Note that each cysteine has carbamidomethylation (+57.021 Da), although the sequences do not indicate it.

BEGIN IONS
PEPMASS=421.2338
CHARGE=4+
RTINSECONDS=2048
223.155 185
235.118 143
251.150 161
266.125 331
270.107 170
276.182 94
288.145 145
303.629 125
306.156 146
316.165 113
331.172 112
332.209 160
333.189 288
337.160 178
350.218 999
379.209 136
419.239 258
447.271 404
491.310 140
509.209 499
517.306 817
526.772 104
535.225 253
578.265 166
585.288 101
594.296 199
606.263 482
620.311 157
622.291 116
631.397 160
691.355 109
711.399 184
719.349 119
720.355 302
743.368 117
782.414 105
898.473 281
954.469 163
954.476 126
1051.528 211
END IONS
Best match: VLHPALPGDAGHAIWK (prob. 90%)
Chemical formula: C79H120N22O19
Theoretical neutral mass: 1680.9100 Da
Backbone bonds with an ion: 7 of 15
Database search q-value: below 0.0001
Peak annotations: 350.218 b3, 517.306 y4, 447.271 b4, 266.125 internal-AGH, 333.189 y2, 419.239 internal-LHPA, 535.225 internal-PGDAGH, 1051.528 y10, 711.399 y6, 337.160 internal-AGHA, 270.107 internal-PGD, 631.397 b6, 332.209 b3-H2O, 306.156 internal-HPA, 379.209 internal-GHAI, 954.476 y9, 316.165 y2-NH3

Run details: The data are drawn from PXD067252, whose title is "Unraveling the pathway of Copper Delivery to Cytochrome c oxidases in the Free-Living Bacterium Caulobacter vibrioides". The sample was sourced from Caulobacter vibrioides NA1000. Recorded for this sample: strain: NA1000; material: whole cells. Protein digestion was performed with trypsin. These spectra were measured on timsTOF Pro.